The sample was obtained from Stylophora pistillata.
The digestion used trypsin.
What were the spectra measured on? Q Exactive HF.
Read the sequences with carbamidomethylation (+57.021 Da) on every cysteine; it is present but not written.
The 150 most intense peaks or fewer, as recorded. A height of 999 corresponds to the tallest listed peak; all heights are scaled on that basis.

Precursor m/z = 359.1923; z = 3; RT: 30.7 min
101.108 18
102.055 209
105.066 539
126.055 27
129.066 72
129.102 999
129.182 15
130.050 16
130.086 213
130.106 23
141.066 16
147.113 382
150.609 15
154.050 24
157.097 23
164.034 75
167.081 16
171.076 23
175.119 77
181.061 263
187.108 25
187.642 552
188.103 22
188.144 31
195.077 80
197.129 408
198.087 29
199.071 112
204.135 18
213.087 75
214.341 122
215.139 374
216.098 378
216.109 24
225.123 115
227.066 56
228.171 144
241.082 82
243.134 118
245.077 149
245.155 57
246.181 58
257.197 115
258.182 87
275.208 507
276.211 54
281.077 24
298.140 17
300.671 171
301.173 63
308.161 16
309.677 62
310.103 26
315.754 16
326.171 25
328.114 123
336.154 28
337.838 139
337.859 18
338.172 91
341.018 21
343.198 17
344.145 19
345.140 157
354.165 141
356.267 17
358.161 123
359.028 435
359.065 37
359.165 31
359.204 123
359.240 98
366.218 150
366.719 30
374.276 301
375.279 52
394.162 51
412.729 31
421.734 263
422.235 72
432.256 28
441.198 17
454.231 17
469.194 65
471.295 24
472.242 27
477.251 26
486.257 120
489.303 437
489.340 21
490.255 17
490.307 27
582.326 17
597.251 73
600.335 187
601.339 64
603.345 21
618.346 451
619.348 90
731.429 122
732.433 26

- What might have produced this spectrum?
  QDTLEDVKK
Estimated confidence: 99%

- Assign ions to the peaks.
  * 101.108 = imm. K
* 102.055 = imm. E
* 129.102 = y1-18
* 130.086 = y1-17
* 147.113 = y1
* 187.642 = y3^2
* 188.144 = y3^2 iso1
* 197.129 = int. TL-18
* 215.139 = int. TL
* 216.098 = a2
* 225.123 = int. LE-18
* 227.066 = b2-17
* 228.171 = int. VK
* 243.134 = int. LE
* 245.077 = int. ED
* 245.155 = y4^2
* 257.197 = y2-18
* 258.182 = y2-17
* 275.208 = y2
* 276.211 = y2 iso1
* 300.671 = y5-18^2
* 301.173 = y5-18^2 iso1
* 309.677 = y5^2
* 328.114 = b3-17
* 343.198 = int. DVK
* 344.145 = int. EDV
* 345.140 = b3
* 356.267 = y3-18
* 358.161 = int. LED
* 359.165 = int. LED iso1
* 366.218 = y6^2
* 366.719 = y6^2 iso1
* 374.276 = y3
* 375.279 = y3 iso1
* 441.198 = b4-17
* 471.295 = y4-18
* 472.242 = int. EDVK
* 489.303 = y4
* 490.307 = y4 iso1
* 600.335 = y5-18
* 601.339 = y5-18 iso1
* 618.346 = y5
* 619.348 = y5 iso1
* 731.429 = y6
* 732.433 = y6 iso1

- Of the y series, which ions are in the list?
  y1, y2, y3, y4, y5 and y6.

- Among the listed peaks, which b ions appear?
  b3.

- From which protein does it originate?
  Protein strawberry notch-like 1 (SBNO1, A0A2B4S4A6), residues 1269 to 1277.